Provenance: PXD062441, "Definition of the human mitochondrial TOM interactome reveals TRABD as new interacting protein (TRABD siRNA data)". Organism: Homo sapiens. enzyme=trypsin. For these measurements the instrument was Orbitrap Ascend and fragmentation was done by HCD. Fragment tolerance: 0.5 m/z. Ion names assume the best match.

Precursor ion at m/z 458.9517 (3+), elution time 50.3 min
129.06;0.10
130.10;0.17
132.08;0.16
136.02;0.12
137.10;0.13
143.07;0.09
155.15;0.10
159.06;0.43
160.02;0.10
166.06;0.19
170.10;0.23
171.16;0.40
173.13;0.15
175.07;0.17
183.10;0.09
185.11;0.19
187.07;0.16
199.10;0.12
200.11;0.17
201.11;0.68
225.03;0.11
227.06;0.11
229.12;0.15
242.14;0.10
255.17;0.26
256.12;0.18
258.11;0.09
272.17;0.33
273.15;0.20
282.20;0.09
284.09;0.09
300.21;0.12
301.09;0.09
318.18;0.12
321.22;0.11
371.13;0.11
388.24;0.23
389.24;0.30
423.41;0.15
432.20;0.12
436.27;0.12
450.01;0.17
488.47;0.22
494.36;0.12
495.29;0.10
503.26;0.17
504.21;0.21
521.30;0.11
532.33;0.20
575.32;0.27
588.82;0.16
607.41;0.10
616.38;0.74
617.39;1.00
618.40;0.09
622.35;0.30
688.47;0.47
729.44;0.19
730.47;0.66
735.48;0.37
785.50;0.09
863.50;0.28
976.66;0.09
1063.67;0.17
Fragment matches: 171.16 [a2], 185.11 [y1], 199.10 [b2], 321.22 [y2], 432.20 [y7(2+) or y3-18], 494.36 [b5-18], 503.26 [y4-18], 521.30 [y4], 532.33 [y9(2+)], 588.82 [y10(2+)], 622.35 [y5], 735.48 [y6], 863.50 [y7], 976.66 [y8], 1063.67 [y9]
Peptide candidates:
1. VVISLQLTAEK(+8.01)R(+10.01) - 99%
PTMs: a heavy SILAC label on K11 and a heavy SILAC label on R12 | Chemical formula: C48[13C]12H109N11[15N]6O18 | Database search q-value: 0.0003 | Protein: Peroxiredoxin-6 (PRDX6, P30041) | Position in protein: 163-174 | Protein's organism: Homo sapiens | Precursor neutral mass: 1373.833 Da | Stretches of unproven order: A9-E10